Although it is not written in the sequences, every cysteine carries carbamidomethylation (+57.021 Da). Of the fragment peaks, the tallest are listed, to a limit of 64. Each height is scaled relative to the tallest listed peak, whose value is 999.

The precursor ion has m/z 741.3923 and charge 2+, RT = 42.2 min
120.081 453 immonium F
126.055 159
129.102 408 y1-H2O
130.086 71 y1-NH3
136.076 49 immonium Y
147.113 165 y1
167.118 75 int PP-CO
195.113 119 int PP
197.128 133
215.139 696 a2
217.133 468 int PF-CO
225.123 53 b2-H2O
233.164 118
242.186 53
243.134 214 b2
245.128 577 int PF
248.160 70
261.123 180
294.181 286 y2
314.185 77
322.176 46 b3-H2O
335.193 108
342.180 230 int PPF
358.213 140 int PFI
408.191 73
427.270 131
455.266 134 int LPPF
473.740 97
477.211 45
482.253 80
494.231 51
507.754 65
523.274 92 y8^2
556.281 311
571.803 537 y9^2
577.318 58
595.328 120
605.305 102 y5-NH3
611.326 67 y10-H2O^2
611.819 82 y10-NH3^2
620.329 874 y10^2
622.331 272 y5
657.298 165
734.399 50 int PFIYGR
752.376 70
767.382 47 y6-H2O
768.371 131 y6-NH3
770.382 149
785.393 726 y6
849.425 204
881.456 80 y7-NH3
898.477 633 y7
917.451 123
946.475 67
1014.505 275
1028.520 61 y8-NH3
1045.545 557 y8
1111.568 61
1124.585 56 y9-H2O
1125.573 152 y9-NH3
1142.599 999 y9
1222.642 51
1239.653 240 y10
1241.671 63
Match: ELPPFIYGRDFK (confident, 99%)
Monoisotopic mass: 1480.7715 Da; Matched intensity: 76%; Cleavages seen: 8 of 11; Stretches of unproven order: E1-L2, G8-D10

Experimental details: Sample details: run type: standard. Fragmentation used: HCD. Material: synthetic peptides.